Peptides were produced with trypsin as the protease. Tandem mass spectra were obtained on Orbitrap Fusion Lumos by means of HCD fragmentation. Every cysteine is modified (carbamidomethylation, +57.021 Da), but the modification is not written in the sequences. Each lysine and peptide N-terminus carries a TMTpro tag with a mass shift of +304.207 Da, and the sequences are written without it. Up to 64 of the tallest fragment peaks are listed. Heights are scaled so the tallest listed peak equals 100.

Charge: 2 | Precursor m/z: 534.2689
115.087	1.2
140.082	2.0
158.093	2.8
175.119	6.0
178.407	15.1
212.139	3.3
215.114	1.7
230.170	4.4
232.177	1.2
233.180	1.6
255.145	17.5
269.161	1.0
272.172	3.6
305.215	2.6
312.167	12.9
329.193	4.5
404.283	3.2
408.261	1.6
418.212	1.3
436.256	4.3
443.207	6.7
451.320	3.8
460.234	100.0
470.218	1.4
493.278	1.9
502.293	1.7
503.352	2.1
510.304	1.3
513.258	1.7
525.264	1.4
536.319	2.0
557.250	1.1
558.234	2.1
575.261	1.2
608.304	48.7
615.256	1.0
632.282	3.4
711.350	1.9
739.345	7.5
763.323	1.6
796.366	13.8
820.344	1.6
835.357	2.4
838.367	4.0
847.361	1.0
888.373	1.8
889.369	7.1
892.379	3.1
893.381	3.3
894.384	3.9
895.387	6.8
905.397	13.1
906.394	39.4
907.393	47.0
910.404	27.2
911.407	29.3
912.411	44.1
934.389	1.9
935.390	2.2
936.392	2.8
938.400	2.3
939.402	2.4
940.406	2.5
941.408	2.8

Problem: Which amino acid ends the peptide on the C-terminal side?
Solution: R, that is, arginine.

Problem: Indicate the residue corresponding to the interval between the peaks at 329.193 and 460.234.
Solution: The observed gap, 131.041, agrees with the residue mass of methionine (M), 131.040.

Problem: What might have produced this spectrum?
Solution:
* MGDMGPR (99%)

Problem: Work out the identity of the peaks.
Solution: y4 460.23; b3 608.30; y2-NH3 255.15; b5 796.37; y3-NH3 312.17; b4 739.35; y4-NH3 443.21; y1 175.12; y3 329.19; b1 436.26; y2 272.17; y6 632.28; y1-NH3 158.09; intact tag 305.22; y5-NH3 558.23; a4 711.35; b2 493.28; a1 408.26; prec-H2O^2 525.26; y5 575.26; y5-H2O 557.25; y6-NH3 615.26